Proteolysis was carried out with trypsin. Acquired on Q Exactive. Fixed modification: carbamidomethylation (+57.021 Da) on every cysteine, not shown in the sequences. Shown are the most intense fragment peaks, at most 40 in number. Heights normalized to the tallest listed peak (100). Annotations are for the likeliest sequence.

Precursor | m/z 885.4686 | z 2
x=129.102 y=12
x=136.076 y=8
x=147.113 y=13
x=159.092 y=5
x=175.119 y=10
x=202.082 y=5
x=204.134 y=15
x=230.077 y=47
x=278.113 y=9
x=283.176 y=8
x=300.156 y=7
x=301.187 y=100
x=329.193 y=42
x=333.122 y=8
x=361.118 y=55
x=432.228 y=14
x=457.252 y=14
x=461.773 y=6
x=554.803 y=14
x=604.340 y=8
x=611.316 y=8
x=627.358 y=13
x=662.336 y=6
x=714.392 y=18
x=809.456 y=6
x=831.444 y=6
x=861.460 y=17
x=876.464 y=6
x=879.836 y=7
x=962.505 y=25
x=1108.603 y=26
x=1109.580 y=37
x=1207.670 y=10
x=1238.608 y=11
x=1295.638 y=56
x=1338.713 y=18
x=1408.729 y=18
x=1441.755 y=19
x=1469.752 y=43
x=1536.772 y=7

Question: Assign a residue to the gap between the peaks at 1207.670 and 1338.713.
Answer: The interval measures 131.043 and matches methionine (M), residue mass 131.040.

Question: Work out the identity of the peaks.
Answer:
147.113 y1 +K
204.134 y2 +G
301.187 y3 +P
432.228 y4 +M
662.336 y6 +VM
611.316 b5
809.456 b7 +VV
461.773 b8++ +L
1108.603 b10 +AD
554.803 b10++
1207.670 b11 +V
604.340 b11++
1338.713 b12 +M
1469.752 b13 +M
129.102 y1-H2O
283.176 y3-H2O
1441.755 a13
876.464 p-H2O++
300.156 LAD internal

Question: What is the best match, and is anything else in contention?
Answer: ELRPDVVLADVMMPGK
Certainty: 0.99
Probably mixed in: NDMLGEFTFSGIQPGR/2 at m/z 884.92, with y1 175.119, b2 230.077, y3 329.193, b3 361.118, y4 457.252, y6 627.358, y7 714.392, y8 861.460, y9 962.505, y10 1109.580, y12 1295.638, y13 1408.729